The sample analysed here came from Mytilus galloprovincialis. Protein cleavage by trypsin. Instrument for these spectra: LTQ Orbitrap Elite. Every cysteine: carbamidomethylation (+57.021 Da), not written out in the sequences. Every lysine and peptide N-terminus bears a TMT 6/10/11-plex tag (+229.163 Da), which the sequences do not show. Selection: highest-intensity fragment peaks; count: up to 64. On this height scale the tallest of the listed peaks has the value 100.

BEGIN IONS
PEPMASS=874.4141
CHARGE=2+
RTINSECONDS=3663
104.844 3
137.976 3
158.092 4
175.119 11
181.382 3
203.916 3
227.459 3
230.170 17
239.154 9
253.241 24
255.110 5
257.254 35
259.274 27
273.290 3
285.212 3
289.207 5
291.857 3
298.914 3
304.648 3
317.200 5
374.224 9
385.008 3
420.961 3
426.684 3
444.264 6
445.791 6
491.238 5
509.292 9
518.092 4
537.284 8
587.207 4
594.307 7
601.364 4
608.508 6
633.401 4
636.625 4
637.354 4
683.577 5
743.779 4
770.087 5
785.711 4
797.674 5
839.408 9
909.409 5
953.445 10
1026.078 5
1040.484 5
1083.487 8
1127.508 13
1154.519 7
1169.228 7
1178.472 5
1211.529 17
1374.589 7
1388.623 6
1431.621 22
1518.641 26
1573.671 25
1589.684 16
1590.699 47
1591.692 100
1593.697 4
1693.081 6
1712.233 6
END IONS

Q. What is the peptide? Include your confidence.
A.
  SGYGASSGGSSFGGANR	very high

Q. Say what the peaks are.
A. 158.092 [y(1)-NH3]; 175.119 [y(1)]; 230.170 [tag ion]; 289.207 [a(1)]; 317.200 [b(1)]; 374.224 [b(2)]; 509.292 [a(3)]; 537.284 [b(3)]; 594.307 [b(4)]; 839.408 [b(7)]; 909.409 [y(10)]; 953.445 [b(9)]; 1040.484 [b(10)]; 1083.487 [y(12)]; 1127.508 [b(11)]; 1154.519 [y(13)]; 1211.529 [y(14)]; 1374.589 [y(15)]; 1388.623 [b(14)]; 1431.621 [y(16)]